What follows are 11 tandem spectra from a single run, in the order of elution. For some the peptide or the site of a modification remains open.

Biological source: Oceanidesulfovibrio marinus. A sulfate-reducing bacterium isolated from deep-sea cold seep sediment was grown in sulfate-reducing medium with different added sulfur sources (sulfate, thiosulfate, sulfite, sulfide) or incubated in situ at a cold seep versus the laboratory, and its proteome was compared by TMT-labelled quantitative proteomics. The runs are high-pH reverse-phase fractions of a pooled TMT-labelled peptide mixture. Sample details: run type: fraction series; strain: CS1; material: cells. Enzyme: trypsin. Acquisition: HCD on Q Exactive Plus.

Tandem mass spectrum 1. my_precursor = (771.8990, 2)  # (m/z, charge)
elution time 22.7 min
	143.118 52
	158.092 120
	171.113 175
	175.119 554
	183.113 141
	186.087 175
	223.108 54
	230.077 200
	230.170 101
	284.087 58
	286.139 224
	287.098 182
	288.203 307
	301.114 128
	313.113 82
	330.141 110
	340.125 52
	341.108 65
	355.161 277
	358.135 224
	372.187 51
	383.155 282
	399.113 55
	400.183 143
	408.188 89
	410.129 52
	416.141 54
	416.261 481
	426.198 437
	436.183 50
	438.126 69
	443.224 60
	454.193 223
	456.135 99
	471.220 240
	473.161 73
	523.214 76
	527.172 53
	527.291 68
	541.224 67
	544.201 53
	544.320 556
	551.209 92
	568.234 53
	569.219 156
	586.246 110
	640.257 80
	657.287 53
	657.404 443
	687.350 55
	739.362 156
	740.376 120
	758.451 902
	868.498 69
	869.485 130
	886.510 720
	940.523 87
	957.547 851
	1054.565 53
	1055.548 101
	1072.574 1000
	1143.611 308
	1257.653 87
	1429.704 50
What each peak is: 175.119 is y1 | 288.203 is y2 | 416.261 is y3 | 544.320 is y4 | 657.404 is y5 | 758.451 is y6 | 886.510 is y7 | 957.547 is y8 | 1072.574 is y9 | 1143.611 is y10 | 1257.653 is y11 | 1429.704 is y13 | 171.113 is b2 | 286.139 is b3 | 400.183 is b4 | 471.220 is b5 | 586.246 is b6 | 657.287 is b7 | 158.092 is y1-17 | 527.291 is y4-17 | 868.498 is y7-18 | 869.485 is y7-17 | 940.523 is y8-17 | 1054.565 is y9-18 | 1055.548 is y9-17 | 383.155 is b4-17 | 454.193 is b5-17 | 568.234 is b6-18 | 569.219 is b6-17 | 640.257 is b7-17 | 143.118 is a2 | 372.187 is a4 | 443.224 is a5 | 186.087 is int NA | 230.077 is int DN | 287.098 is int GDN | 301.114 is int DNA | 358.135 is int GDNA | 416.141 is int DNAD
Peptide call: LGDNADAQTLQQLR
Reliability: 99%
Calculated mass: 1541.7798 Da; Mass error: +2.4 ppm; Bond coverage: 13 of 13

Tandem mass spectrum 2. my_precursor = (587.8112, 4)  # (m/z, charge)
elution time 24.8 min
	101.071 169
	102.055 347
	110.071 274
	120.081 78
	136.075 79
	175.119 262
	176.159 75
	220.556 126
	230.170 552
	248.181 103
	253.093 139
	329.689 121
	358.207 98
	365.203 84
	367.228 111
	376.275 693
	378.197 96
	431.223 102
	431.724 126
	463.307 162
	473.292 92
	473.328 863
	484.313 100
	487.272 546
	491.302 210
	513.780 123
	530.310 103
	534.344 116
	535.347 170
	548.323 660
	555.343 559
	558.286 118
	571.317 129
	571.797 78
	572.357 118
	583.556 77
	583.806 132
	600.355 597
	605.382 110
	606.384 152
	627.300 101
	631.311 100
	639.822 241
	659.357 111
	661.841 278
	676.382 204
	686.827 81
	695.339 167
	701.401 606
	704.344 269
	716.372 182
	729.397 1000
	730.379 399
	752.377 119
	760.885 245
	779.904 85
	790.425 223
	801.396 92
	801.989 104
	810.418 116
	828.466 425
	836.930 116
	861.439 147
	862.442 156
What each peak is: 376.275 is y1 | 491.302 is y2 | 548.323 is y3 | 676.382 is y4 | 790.425 is y5 | 513.780 is y7^2+ | 639.822 is y9^2+ | 704.344 is y10^2+ | 760.885 is y11^2+ | 810.418 is y12^2+ | 487.272 is b3 | 600.355 is b4 | 729.397 is b5 | 828.466 is b6 | 661.841 is b10^2+ | 730.379 is b11^2+ | 779.904 is b12^2+ | 836.930 is b13^2+ | 558.286 is b13^3+ | 473.292 is y2-18 | 530.310 is y3-18 | 659.357 is y4-17 | 329.689 is y4-18^2+ | 631.311 is y9-17^2+ | 695.339 is y10-18^2+ | 752.377 is y11-17^2+ | 572.357 is a4 | 701.401 is a5 | 583.556 is precursor-17^4+ | 253.093 is int HD | 101.071 is immonium Q | 102.055 is immonium E | 110.071 is immonium H | 230.170 is tag ion | 583.806 is precursor-17^4+ isotope
Peptide call: [TMT6plex]-EAGIEVIEHDHVNQGDK[TMT6plex]
Reliability: 99%
Calculated mass: 2347.2174 Da; Mass error: -0.7 ppm; Bond coverage: 13 of 16; Termini: one end was not made by the enzyme

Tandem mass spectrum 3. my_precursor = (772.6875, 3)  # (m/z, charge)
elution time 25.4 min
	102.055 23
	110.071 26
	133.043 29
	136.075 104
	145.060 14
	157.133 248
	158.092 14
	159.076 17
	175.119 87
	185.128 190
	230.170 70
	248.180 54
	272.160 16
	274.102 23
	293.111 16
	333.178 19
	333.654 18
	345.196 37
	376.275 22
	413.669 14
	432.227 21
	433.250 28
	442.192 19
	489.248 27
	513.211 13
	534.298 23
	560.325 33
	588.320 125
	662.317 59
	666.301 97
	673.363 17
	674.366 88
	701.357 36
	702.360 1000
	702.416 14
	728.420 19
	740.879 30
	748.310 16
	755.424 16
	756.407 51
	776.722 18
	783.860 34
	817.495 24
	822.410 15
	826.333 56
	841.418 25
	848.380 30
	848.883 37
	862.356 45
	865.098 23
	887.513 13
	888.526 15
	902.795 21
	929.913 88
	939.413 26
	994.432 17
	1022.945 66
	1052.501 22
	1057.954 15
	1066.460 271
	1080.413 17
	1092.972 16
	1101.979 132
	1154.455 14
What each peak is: 175.119 is y1 | 666.301 is y5 | 333.654 is y5^2+ | 826.333 is y6 | 413.669 is y6^2+ | 939.413 is y7 | 1052.501 is y8 | 662.317 is y10^2+ | 783.860 is y12^2+ | 848.380 is y13^2+ | 929.913 is y14^2+ | 994.432 is y15^2+ | 1022.945 is y16^2+ | 1066.460 is y17^2+ | 1101.979 is y18^2+ | 185.128 is b2 | 272.160 is b3 | 158.092 is y1-17 | 1057.954 is y17-17^2+ | 1092.972 is y18-18^2+ | 157.133 is a2 | 145.060 is int SG | 159.076 is int AS | 274.102 is int SGE | 293.111 is int EY | 102.055 is immonium E | 133.043 is immonium C(cam) | 136.075 is immonium Y | 848.883 is y13^2+ isotope
Peptide call: IASGEYEQDRDIIC[Carbamidomethyl]PC[Carbamidomethyl]AYR
Reliability: 99%
Calculated mass: 2315.0311 Da; Mass error: +4.1 ppm; Bond coverage: 13 of 18

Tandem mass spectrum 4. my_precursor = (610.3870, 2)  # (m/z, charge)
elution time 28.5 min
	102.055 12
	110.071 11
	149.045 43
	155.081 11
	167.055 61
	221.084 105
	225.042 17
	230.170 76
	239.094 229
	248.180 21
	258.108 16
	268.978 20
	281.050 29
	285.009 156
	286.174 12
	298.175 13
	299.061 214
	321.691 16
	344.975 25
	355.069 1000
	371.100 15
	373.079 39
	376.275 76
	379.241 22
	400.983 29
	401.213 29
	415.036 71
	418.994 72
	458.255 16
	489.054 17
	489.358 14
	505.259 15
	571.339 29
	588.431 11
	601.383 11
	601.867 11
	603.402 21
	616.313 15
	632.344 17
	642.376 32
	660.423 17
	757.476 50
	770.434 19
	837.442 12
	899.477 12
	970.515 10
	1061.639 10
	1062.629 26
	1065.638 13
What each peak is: none
Peptide call: unknown

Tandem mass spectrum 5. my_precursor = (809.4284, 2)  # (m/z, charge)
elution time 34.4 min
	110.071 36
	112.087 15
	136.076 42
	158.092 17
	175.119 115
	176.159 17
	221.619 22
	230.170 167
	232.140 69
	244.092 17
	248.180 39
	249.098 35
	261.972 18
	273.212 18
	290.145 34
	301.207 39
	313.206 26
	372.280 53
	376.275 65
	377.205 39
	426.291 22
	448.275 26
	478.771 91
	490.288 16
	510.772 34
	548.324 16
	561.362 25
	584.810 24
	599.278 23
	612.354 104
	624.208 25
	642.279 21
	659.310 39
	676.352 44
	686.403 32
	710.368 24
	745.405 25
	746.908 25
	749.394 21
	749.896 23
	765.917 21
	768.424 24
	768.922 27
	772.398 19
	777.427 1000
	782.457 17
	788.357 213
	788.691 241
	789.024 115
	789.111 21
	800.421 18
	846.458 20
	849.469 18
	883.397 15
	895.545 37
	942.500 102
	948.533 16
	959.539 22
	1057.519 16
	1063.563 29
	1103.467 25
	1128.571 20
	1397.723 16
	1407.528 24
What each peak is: 175.119 is y1 | 232.140 is y2 | 659.310 is y6 | 772.398 is y7 | 942.500 is y9 | 1057.519 is y10 | 1128.571 is y11 | 377.205 is b1 | 490.288 is b2 | 676.352 is b4 | 846.458 is b6 | 959.539 is b7 | 158.092 is y1-17 | 642.279 is y6-17 | 426.291 is b2-64 | 612.354 is b4-64 | 782.457 is b6-64 | 895.545 is b7-64 | 777.427 is precursor-64^2+ | 800.421 is precursor-18^2+ | 112.087 is immonium R-17 | 230.170 is tag ion
Peptide call: [TMT6plex]-M[Oxidation]IADGILPSNEGR
Reliability: 99%
Calculated mass: 1616.8395 Da; Mass error: +1.7 ppm; Bond coverage: 8 of 12; Termini: one end was not made by the enzyme

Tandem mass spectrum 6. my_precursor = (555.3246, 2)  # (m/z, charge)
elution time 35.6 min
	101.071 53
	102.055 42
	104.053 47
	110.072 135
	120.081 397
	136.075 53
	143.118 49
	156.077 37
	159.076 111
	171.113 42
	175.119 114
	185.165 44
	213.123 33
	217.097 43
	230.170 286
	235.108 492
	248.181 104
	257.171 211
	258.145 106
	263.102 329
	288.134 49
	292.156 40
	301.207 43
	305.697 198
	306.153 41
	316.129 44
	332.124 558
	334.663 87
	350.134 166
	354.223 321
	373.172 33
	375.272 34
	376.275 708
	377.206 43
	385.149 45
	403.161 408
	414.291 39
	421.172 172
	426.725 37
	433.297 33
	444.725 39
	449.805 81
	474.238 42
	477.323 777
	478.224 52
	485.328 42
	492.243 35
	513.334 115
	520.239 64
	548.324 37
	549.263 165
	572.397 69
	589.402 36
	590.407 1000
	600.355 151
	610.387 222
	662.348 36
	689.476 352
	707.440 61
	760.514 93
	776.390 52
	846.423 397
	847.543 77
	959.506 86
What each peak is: 376.275 is y1 | 477.323 is y2 | 590.407 is y3 | 689.476 is y4 | 760.514 is y5 | 847.543 is y6 | 263.102 is b2 | 350.134 is b3 | 421.172 is b4 | 520.239 is b5 | 572.397 is y3-18 | 332.124 is b3-18 | 403.161 is b4-18 | 235.108 is a2 | 492.243 is a5 | 143.118 is int AV-28 | 159.076 is int SA | 171.113 is int AV | 258.145 is int SAV | 120.081 is immonium F | 230.170 is tag ion
Peptide call: DFSAVLTK[TMT6plex]
Reliability: 99%
Calculated mass: 1108.6331 Da; Mass error: +1.4 ppm; Bond coverage: 6 of 7

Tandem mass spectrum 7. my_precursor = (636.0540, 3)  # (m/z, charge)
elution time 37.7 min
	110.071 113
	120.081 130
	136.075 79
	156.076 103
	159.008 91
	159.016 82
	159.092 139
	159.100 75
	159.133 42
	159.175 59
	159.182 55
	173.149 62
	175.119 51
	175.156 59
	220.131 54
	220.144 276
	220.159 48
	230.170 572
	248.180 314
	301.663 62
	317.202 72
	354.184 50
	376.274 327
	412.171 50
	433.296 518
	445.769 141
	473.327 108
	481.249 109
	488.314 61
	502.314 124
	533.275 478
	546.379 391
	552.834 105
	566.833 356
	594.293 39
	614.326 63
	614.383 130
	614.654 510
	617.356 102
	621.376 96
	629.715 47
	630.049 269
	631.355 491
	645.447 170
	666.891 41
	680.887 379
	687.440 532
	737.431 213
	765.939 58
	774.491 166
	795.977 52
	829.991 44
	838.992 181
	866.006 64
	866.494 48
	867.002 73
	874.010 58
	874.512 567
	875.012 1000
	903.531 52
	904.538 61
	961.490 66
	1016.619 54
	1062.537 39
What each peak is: 376.274 is y1 | 433.296 is y2 | 546.379 is y3 | 645.447 is y4 | 774.491 is y5 | 903.531 is y6 | 1016.619 is y7 | 687.440 is y8^2+ | 317.202 is b1 | 533.275 is b3 | 445.769 is b4^2+ | 502.314 is b5^2+ | 566.833 is b6^2+ | 631.355 is b7^2+ | 680.887 is b8^2+ | 737.431 is b9^2+ | 765.939 is b10^2+ | 630.049 is precursor-18^3+ | 230.170 is tag ion
Peptide call: [TMT6plex]-STDK[TMT6plex]LEEVIGK[TMT6plex]
Reliability: 99%
Calculated mass: 1905.1391 Da; Mass error: +0.5 ppm; Bond coverage: 9 of 10; Termini: one end was not made by the enzyme

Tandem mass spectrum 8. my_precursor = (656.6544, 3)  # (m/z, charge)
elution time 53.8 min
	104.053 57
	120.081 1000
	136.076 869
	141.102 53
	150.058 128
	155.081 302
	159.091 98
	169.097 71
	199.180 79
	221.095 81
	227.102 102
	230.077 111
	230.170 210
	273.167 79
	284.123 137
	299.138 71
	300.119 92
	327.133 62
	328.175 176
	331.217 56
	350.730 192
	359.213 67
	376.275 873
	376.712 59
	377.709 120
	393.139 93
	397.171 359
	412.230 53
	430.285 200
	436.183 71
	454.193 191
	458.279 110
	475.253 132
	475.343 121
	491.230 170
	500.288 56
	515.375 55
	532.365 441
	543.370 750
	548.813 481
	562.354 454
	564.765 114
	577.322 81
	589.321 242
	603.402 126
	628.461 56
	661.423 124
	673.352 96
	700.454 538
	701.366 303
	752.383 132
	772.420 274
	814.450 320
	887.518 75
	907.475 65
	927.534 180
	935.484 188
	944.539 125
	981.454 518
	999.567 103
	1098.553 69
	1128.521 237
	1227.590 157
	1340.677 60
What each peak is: 150.058 is y1 | 221.095 is y2 | 701.366 is b5 | 814.450 is b6 | 927.534 is b7 | 104.053 is immonium M | 230.170 is tag ion
Peptide call: [TMT6plex]-DDALGILIC[Carbamidomethyl]GTGQGM[Oxidation]AM
Reliability: 60%
Other possibilities: none of these - 40%

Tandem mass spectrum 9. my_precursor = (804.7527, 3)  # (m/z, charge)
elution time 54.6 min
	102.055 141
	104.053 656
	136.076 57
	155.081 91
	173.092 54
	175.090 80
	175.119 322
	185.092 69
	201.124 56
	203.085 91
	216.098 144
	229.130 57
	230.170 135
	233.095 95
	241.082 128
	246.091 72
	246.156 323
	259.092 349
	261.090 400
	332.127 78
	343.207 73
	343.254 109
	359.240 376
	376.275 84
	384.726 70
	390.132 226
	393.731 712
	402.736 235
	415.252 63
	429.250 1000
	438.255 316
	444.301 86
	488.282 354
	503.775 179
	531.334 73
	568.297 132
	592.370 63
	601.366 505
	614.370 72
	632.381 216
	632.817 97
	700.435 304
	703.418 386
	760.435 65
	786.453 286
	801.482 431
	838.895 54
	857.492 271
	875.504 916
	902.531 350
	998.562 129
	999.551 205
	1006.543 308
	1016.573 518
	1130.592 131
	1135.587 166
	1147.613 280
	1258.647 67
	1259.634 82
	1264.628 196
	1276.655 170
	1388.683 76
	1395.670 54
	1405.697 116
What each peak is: 175.119 is y1 | 246.156 is y2 | 359.240 is y3 | 488.282 is y4 | 601.366 is y5 | 700.435 is y6 | 801.482 is y7 | 902.531 is y8 | 1016.573 is y9 | 1147.613 is y10 | 1276.655 is y11 | 1405.697 is y12 | 343.254 is b1 | 444.301 is b2 | 531.334 is b3 | 632.381 is b4 | 703.418 is b5 | 875.504 is b7 | 1006.543 is b8 | 1135.587 is b9 | 1264.628 is b10 | 1395.670 is b11 | 229.130 is y2-17 | 998.562 is y9-18 | 999.551 is y9-17 | 1130.592 is y10-17 | 1258.647 is y11-18 | 1259.634 is y11-17 | 1388.683 is y12-17 | 614.370 is b4-18 | 786.453 is b6-18 | 857.492 is b7-18 | 155.081 is int TA-18 | 173.092 is int TA | 175.090 is int AM-28 | 201.124 is int TV | 203.085 is int AM | 216.098 is int NT | 233.095 is int ME-28 | 241.082 is int EE-18 | 246.091 is int MN | 259.092 is int EE | 261.090 is int ME | 332.127 is int AME | 390.132 is int MEE | 415.252 is int TTVL | 102.055 is immonium E | 104.053 is immonium M | 230.170 is tag ion
Peptide call: [TMT6plex]-ITSTATAMEEMNTTVLEIAR with an M+1 precursor
Reliability: 99%
Calculated mass: 2410.2287 Da; Bond coverage: 18 of 19

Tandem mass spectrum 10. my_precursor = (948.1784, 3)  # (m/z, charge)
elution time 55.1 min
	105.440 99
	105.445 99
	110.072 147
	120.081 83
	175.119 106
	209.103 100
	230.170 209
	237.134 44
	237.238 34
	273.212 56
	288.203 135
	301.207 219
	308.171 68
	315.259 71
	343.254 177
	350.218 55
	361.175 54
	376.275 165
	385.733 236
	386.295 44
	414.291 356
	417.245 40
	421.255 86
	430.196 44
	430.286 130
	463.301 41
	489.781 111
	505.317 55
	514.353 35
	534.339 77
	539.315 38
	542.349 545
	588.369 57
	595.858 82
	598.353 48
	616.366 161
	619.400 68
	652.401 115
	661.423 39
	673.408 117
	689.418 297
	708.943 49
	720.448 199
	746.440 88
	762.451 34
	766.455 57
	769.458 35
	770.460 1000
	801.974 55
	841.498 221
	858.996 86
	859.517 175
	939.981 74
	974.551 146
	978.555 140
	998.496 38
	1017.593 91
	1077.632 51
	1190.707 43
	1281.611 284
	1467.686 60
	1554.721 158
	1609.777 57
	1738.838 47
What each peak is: 376.275 is y1 | 505.317 is y2 | 978.555 is b4 | 489.781 is b4^2+ | 1190.707 is b6 | 595.858 is b6^2+ | 652.401 is b7^2+ | 110.072 is immonium H | 120.081 is immonium F | 230.170 is tag ion
Peptide call: [TMT6plex]-EFK[TMT6plex]DLVLGQ[Deamidated]YM[Oxidation]SGTVHGEK[TMT6plex]
Reliability: 35%
Other possibilities: [TMT6plex]-EFK[TMT6plex]DLVLGQYM[Oxidation]SGTVHGEK[TMT6plex] with an M+1 precursor - 5%; none of these - 60%
A deamidated peptide is hard to tell from a heavier isotope of the unmodified one.

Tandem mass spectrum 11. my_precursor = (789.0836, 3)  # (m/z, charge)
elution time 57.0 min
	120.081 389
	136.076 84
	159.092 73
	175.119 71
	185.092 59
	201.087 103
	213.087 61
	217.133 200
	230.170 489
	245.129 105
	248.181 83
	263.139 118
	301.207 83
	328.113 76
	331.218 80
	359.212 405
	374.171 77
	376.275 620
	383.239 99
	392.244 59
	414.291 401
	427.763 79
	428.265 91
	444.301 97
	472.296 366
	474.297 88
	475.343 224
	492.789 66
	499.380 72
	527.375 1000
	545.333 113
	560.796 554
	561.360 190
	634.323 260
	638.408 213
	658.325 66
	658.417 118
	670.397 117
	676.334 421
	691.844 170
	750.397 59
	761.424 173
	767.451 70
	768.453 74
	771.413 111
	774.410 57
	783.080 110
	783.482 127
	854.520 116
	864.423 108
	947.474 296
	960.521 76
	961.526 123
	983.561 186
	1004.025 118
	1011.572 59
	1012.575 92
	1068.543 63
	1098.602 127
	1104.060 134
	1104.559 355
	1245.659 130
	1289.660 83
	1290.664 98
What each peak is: 376.275 is y1 | 475.343 is y2 | 638.408 is y3 | 767.451 is y4 | 1011.572 is y6 | 1098.602 is y7 | 691.844 is y9^2+ | 947.474 is y14^2+ | 1004.025 is y15^2+ | 359.212 is b1 | 472.296 is b2 | 670.397 is b4 | 783.482 is b5 | 854.520 is b6 | 983.561 is b7 | 331.218 is a1 | 444.301 is a2 | 783.080 is precursor-18^3+ | 374.171 is int PFE | 120.081 is immonium F | 136.076 is immonium Y | 230.170 is tag ion
Peptide call: [TMT6plex]-ELPTLAEFDSPFEYVK[TMT6plex] with a sodium ion in place of a proton (+21.982 Da); the site is not settled
Reliability: 90%